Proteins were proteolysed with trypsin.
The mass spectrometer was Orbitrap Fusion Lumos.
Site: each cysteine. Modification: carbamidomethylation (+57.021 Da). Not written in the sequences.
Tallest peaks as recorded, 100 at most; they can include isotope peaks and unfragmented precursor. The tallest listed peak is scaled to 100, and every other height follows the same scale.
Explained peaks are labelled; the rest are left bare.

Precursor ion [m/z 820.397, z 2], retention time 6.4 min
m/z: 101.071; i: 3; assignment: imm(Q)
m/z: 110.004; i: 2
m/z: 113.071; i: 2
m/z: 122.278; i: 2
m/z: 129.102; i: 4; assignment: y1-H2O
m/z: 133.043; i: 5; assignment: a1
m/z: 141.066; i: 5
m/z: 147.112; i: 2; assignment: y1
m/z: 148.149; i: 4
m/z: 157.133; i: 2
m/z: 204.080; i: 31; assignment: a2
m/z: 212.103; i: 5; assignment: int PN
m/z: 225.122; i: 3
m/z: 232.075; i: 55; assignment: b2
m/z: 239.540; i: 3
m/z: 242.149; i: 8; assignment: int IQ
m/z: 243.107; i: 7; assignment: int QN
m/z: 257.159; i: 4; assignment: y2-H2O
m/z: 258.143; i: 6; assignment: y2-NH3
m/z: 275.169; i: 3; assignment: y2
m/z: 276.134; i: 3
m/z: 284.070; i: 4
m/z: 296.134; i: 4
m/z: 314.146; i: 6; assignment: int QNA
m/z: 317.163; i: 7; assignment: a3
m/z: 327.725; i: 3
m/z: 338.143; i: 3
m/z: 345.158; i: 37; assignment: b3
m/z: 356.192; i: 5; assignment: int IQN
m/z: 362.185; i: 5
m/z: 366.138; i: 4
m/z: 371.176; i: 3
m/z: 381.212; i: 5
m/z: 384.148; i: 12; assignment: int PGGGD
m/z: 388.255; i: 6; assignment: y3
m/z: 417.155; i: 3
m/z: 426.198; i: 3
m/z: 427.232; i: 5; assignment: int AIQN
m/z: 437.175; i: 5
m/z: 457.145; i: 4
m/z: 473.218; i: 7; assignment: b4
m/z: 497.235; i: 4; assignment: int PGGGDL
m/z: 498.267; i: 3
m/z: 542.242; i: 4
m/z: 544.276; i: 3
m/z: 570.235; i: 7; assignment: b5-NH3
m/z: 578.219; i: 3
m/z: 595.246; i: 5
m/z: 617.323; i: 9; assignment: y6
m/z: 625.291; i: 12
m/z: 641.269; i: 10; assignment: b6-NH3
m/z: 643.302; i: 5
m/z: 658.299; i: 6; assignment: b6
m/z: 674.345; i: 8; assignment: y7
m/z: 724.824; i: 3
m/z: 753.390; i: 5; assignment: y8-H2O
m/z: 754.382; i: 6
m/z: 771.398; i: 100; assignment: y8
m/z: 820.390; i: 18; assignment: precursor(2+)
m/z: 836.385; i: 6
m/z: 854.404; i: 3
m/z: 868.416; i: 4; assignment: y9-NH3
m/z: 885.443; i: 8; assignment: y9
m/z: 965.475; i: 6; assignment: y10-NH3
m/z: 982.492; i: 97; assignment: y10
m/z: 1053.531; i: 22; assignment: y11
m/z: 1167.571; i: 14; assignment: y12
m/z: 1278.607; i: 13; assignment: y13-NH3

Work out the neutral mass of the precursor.
1638.779 Da, calculated as (m/z − 1.00728) × 2.

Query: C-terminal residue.
Lysine (K).

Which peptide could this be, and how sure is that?
CAIQNAPNPGGGDLQK
How sure: 0.99
Could also be: n/a

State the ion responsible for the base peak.
What appears at m/z 771.398 is y8, namely the last 8 residues (PGGGDLQK), charge 1+.